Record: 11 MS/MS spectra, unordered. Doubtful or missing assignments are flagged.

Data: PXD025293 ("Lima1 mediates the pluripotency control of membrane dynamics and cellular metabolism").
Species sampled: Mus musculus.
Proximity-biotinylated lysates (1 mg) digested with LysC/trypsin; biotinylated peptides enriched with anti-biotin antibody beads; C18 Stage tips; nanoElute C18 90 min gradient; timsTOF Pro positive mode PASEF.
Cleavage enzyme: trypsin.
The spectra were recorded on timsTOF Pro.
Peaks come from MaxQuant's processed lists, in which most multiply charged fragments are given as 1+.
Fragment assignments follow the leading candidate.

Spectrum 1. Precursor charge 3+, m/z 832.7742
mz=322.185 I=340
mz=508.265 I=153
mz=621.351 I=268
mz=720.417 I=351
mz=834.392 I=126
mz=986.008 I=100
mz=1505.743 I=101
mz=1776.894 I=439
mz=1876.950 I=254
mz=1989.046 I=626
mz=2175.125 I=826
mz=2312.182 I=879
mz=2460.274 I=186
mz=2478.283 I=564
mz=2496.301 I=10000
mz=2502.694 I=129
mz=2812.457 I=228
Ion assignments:
mz,ion
2496.30,prec
2312.18,y20
2175.13,y19
1989.05,y18
1776.89,y16
720.42,b6
322.19,b3
621.35,b5
508.27,b4
1505.74,y13
Top hit: ALHWLVLGTHTSDEQNHLVVAR
Est. probability: 0.90
Other contenders: none

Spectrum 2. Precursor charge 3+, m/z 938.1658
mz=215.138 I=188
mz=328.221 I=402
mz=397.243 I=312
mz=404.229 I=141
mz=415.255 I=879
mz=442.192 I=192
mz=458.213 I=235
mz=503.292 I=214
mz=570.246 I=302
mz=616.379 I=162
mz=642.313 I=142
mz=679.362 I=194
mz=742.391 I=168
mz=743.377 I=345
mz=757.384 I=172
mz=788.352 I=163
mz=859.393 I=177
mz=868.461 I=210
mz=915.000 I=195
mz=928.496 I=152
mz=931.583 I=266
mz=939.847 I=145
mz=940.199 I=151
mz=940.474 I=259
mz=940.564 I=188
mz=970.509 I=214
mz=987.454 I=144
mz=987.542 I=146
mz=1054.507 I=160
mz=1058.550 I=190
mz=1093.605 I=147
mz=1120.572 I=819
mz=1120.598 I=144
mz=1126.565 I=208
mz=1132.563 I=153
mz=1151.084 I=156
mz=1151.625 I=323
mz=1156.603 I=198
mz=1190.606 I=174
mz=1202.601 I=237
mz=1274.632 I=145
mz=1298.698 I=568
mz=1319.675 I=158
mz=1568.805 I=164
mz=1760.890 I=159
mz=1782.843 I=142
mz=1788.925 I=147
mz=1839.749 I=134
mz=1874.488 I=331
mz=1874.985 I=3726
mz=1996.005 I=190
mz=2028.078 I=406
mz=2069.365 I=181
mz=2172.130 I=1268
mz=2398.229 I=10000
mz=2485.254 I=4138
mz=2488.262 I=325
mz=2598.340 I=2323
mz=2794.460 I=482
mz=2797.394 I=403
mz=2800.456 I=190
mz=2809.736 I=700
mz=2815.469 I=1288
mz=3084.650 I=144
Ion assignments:
mz,ion
2398.23,y22
2485.25,y23
2598.34,y24
2172.13,y20
415.26,b4
1298.70,y11
2028.08,y18
328.22,b3
1151.63,y10
397.24,b4-H2O
570.25,internal PEGSAQ
1202.60,b12
503.29,y4
970.51,y17-NH3 2+
915.00,y16 2+
442.19,internal PEGSA
215.14,b2
1190.61,y22-H2O 2+
616.38,y5
1151.08,y21 2+
404.23,y3
Top hit: TILSPEGSAQFAAQIFGLNNHLVWAK
Est. probability: 0.99
Other contenders: none

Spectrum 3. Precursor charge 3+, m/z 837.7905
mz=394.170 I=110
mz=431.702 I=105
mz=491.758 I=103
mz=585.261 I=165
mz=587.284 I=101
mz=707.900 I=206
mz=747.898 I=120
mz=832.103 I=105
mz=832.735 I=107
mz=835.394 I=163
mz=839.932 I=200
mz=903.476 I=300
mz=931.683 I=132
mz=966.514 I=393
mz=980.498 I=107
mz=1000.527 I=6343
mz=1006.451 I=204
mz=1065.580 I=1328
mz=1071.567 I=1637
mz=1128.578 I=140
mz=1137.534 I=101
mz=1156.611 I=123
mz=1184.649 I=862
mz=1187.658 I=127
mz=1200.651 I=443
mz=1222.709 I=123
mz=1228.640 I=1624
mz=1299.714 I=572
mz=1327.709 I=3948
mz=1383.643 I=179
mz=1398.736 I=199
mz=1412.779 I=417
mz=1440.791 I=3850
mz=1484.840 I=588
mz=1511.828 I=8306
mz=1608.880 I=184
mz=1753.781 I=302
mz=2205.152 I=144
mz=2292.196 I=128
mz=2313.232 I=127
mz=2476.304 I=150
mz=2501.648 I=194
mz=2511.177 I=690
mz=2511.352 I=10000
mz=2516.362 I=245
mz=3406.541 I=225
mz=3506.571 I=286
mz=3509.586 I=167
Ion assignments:
mz,ion
2511.35,prec
1511.83,b14
1000.53,y10
1327.71,y13
1440.79,y14
1071.57,b10
1228.64,y12
1184.65,b11
903.48,y9
1398.74,b13
1608.88,b15
832.10,prec-NH3 3+
491.76,y10-H2O 2+
Top hit: VFSPNVVNLTLVDLPGMTKVPVGD
Est. probability: 0.75
Other contenders: none

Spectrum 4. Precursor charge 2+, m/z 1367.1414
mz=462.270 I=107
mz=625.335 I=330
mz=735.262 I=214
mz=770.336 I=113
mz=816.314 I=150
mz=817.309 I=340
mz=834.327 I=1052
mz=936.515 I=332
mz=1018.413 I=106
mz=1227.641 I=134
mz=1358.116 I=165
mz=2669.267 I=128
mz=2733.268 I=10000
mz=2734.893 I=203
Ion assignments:
mz,ion
2733.27,prec
834.33,b8
817.31,b8-NH3
735.26,b7
1358.12,prec-H2O 2+
816.31,b8-H2O
1227.64,y11
770.34,b8-CH4SO
1018.41,b10
Top hit: M[+15.9949]DATANDVPSPYEVKGFPTIYFSPA
Est. probability: 0.60
Other contenders: none

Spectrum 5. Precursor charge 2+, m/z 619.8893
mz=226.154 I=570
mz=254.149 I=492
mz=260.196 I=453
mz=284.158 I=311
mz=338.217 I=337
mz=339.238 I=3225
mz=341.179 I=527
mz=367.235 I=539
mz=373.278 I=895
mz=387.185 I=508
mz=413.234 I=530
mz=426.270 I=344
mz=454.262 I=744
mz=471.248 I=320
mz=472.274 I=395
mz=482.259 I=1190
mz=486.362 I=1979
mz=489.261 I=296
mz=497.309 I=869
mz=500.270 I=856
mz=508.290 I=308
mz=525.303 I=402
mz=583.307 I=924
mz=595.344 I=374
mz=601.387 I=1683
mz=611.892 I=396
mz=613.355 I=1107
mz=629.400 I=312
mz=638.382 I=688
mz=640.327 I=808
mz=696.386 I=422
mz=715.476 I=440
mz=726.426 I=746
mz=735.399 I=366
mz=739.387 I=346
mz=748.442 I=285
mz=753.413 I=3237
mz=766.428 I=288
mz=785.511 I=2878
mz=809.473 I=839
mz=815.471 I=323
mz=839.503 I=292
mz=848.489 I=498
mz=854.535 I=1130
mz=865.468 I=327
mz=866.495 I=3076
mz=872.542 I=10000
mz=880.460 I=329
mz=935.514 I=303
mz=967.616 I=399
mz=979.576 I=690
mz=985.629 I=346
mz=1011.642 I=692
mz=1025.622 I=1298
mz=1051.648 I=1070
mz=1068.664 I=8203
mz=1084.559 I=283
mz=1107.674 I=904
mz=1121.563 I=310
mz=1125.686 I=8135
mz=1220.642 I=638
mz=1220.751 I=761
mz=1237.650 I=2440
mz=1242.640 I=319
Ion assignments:
mz,ion
872.54,y8
1068.66,y10
1125.69,y11
753.41,b8
339.24,a4
866.50,b9
785.51,y7
486.36,y4
601.39,y5
854.54,y8-H2O
1051.65,y10-NH3
1107.67,y11-H2O
373.28,y3
497.31,a6
454.26,b5
979.58,b10
638.38,b7
226.15,a3
367.24,b4
341.18,internal GT[-18.0106]LS
387.19,internal SALD
848.49,b9-H2O
254.15,b3
260.20,y2
525.30,b6
967.62,y9-H2O
735.40,b8-H2O
985.63,y9
426.27,a5
284.16,internal T[-18.0106]LS
Top hit: LGT[-18.0106]LSALDILIK
Est. probability: 0.90
Other contenders: none

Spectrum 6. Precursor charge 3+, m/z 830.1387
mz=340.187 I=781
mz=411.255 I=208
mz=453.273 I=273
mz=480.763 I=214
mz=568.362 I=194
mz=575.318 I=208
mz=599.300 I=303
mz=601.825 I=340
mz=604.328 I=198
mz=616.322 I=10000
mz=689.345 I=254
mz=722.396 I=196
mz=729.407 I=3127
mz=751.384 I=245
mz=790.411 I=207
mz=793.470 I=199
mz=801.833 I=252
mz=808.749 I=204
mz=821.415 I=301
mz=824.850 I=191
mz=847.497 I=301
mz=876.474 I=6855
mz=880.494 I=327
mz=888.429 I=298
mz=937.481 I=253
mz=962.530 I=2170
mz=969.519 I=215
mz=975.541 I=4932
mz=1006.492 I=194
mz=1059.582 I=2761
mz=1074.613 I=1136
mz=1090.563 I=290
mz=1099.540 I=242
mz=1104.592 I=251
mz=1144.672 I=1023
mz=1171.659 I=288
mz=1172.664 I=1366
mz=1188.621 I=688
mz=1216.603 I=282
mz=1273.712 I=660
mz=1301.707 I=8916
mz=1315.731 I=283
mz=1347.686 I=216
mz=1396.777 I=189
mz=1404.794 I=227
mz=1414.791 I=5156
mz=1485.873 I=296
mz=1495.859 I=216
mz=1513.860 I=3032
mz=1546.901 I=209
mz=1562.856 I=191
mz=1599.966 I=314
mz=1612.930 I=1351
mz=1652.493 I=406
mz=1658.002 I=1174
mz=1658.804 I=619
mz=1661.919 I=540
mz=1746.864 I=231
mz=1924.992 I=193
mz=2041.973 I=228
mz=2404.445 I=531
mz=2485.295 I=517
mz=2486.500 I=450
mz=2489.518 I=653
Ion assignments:
mz,ion
616.32,y5
1301.71,b12
876.47,y7
1414.79,b13
975.54,y8
729.41,y6
1513.86,b14
1059.58,b10
962.53,b9
1172.66,b11
1612.93,b15
1074.61,y9
1144.67,a11
340.19,internal PIE
1273.71,a12
880.49,b16 2+
599.30,y5-NH3
847.50,b8
1485.87,a14
453.27,internal PIEL
1495.86,b14-H2O
1396.78,b13-H2O
Top hit: LVVIAHDVDPIELVVFLPALC[+57.0215]R
Est. probability: 0.90
Other contenders: none

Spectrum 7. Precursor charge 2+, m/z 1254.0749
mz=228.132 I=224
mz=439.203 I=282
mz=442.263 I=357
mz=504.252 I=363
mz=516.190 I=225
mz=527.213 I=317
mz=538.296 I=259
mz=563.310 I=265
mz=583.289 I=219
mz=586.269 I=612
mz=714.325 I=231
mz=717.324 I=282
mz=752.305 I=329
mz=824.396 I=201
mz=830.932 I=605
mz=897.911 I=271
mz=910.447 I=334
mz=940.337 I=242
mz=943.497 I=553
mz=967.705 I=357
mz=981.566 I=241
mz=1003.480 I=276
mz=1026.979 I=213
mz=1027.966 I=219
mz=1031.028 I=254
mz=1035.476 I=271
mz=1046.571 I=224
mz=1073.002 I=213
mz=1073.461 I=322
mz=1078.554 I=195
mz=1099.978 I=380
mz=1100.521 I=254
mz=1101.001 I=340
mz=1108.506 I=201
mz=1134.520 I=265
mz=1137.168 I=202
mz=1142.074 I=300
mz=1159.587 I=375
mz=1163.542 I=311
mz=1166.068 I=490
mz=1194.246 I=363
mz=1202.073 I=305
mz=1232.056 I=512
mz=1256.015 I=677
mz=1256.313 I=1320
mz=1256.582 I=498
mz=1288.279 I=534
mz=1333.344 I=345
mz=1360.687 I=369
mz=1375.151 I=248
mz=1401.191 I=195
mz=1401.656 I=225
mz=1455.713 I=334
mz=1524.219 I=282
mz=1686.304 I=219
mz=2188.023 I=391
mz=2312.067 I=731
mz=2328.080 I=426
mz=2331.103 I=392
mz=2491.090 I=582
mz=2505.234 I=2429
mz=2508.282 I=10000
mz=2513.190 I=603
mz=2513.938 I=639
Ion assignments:
mz,ion
2312.07,b23-NH3
586.27,y4
1159.59,b13-CH4SO
910.45,b9
1073.46,y9
439.20,y3
714.33,y5
1108.51,b22 2+
Top hit: HTGPGILSM[+15.9949]ANAGPNTNGSQFFIC[+57.0215]
Est. probability: 0.60
Other contenders: HTGP[+15.9949]GILSMANAGPNTNGSQFFIC[+57.0215] (prob. 0.20)

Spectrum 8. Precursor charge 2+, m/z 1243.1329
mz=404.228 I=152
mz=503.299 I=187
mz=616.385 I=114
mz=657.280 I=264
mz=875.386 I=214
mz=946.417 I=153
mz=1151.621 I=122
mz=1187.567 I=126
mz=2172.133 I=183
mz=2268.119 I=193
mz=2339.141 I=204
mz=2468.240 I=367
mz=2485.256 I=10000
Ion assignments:
mz,ion
2485.26,prec
657.28,b7
875.39,b9
2339.14,b22
2268.12,b21
503.30,y4
2172.13,y20
946.42,b10
404.23,y3
1187.57,b12
1151.62,y10
616.39,y5
Top hit: SPEGSAQFAAQIFGLNNHLVWAK
Est. probability: 0.99
Other contenders: none

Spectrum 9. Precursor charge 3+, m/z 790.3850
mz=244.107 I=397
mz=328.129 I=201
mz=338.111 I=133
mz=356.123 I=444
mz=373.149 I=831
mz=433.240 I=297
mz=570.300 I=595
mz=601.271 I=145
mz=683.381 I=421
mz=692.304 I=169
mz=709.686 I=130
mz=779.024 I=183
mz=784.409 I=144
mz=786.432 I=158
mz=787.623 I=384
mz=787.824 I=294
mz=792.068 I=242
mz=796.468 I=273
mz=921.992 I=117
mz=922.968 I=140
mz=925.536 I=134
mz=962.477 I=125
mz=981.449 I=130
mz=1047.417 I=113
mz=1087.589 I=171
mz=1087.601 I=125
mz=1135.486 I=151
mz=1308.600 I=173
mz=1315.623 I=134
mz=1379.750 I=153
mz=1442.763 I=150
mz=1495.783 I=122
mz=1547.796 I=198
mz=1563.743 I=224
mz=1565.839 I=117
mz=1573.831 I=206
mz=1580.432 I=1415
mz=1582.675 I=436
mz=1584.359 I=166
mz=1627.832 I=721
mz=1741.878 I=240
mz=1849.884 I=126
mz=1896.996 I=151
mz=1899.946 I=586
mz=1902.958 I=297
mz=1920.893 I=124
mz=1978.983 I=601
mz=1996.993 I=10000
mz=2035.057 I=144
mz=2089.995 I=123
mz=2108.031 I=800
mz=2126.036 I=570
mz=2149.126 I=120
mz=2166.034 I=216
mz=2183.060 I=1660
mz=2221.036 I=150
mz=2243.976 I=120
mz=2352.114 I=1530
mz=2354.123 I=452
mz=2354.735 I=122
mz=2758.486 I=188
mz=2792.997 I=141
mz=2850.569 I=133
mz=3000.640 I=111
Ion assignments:
mz,ion
1996.99,y18
2183.06,y20
373.15,b3
2108.03,y19-H2O
1627.83,y14
1978.98,y18-H2O
570.30,y5
1899.95,y17
2126.04,y19
683.38,y6
244.11,b2
433.24,y4
796.47,y7
1741.88,y15
2166.03,y20-NH3
1087.59,y9
1135.49,b11
1442.76,y12
1047.42,b10-NH3
Top hit: WGEPGTNGQHAFYQLIHQGTK
Est. probability: 0.99
Other contenders: none

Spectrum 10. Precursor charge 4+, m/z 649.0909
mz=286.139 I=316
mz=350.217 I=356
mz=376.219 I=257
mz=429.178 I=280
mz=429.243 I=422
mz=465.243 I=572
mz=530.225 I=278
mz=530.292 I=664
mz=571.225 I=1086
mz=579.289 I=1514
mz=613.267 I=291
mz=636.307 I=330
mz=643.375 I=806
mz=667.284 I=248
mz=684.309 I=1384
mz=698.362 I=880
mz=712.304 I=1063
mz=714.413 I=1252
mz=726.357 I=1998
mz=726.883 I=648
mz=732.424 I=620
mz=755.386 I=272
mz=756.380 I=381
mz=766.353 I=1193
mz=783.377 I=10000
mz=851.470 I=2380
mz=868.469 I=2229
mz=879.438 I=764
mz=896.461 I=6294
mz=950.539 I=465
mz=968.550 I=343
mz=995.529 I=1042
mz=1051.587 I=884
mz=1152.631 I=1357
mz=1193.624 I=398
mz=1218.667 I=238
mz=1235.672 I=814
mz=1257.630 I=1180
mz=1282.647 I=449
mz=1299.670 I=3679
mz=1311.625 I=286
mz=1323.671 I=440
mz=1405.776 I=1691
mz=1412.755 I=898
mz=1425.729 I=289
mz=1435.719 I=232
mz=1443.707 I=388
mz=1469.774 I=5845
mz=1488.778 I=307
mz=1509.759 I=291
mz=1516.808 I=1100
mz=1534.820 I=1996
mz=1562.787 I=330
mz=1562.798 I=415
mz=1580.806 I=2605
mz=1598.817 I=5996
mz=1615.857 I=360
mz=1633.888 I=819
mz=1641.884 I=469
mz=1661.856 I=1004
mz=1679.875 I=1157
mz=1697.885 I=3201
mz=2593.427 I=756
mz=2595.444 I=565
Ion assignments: nothing assigned
Top hit: no peptide assigned

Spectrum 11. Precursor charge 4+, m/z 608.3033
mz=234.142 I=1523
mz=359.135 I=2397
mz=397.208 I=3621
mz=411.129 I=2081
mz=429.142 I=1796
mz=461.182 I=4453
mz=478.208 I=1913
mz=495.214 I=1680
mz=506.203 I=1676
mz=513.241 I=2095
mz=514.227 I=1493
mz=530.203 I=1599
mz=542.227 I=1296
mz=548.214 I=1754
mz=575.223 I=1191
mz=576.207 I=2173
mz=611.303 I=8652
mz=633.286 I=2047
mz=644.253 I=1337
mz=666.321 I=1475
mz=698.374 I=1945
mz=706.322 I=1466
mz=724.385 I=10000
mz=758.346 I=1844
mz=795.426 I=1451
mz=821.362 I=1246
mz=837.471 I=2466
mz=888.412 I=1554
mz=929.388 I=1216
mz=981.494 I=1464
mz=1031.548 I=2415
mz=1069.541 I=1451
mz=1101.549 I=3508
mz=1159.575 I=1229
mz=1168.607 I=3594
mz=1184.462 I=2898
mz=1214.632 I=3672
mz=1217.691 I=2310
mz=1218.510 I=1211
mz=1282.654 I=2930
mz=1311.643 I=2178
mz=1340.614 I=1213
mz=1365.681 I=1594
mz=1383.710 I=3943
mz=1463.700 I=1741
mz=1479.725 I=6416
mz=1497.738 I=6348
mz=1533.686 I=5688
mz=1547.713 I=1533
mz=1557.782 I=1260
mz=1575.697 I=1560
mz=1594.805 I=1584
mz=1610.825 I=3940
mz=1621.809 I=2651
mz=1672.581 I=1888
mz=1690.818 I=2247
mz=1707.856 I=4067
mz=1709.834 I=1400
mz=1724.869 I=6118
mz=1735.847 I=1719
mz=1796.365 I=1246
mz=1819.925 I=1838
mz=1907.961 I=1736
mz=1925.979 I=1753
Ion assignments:
mz,ion
724.39,y6
611.30,y5
1479.73,y13-H2O
1497.74,y13
1724.87,y15
1707.86,y15-NH3
1383.71,y12
1610.83,y14
397.21,y3
1168.61,y10
1282.65,y11
837.47,y7
1031.55,y9
359.14,b3
576.21,b5-NH3
478.21,a4
1819.93,y16-H2O
1907.96,y17-NH3
495.21,y4-NH3
506.20,b4
1365.68,y12-H2O
1575.70,b14-H2O
234.14,y2
706.32,b6
575.22,b5-H2O
Top hit: FN[-17.0265]NFSLNLNTNHGHILVDYSK
Est. probability: 0.35
Other contenders: FNN[-17.0265]FSLNLNTNHGHILVDYSK (prob. 0.35)